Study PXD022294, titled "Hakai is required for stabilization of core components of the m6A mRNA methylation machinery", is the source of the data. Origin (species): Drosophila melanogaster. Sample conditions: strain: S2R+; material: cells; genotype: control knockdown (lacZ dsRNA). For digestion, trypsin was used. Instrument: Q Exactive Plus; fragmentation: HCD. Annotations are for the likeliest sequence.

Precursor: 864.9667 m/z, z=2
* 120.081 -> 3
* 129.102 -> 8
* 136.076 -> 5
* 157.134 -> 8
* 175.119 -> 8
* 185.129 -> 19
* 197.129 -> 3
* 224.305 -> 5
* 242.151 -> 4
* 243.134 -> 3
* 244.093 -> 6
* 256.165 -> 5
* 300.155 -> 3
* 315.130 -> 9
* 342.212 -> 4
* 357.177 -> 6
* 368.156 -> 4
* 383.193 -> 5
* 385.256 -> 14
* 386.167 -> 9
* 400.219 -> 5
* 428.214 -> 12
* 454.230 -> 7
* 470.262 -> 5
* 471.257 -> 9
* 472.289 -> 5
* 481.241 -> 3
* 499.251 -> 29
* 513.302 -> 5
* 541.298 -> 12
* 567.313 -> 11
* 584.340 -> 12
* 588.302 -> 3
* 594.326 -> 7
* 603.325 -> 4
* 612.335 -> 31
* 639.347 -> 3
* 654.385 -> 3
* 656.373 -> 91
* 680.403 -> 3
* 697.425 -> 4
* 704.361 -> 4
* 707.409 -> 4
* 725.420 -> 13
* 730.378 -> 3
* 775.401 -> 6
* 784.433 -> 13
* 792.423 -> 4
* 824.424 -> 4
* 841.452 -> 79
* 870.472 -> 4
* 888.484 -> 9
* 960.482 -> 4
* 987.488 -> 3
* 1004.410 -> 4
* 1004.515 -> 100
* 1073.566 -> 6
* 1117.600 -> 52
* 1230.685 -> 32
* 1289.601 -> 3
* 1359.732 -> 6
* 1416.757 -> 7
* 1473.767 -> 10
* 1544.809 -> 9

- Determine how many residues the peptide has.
  Number of residues: 17.

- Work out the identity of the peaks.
  y1 +R (175.12), y3 +PL (385.26), y4 +S (472.29), y6 +PS (656.37), y7 +Q (784.43), y8 +G (841.45), y9 +Y (1004.52), y10 +L (1117.60), y11 +L (1230.69), y12 +E (1359.73), y13 +G (1416.76), y14 +G (1473.77), y15 +A (1544.81), b2 +IA (185.13), b3 +A (256.17), b6 +GGE (499.25), b7 +L (612.34), b8 +L (725.42), b9 +Y (888.48), b11 +GQ (1073.57), y6-NH3 (639.35), y8-NH3 (824.42), y9-NH3 (987.49), b6-H2O (481.24), b7-H2O (594.33), b8-H2O (707.41), b9-H2O (870.47), a2 (157.13), a6 (471.26), a7 (584.34), a8 (697.43), int. EL (243.13), int. GGE (244.09), int. GEL (300.16), int. AGGE (315.13), int. GGEL (357.18), immonium Y (136.08)

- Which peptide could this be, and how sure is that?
  IAAGGELLYGQPSSPLR, almost certain, 99%

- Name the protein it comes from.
  Miles to go, isoform E (mtgo, B7YZW3), residues 1836 to 1852; number of other genes with the same peptide: 2.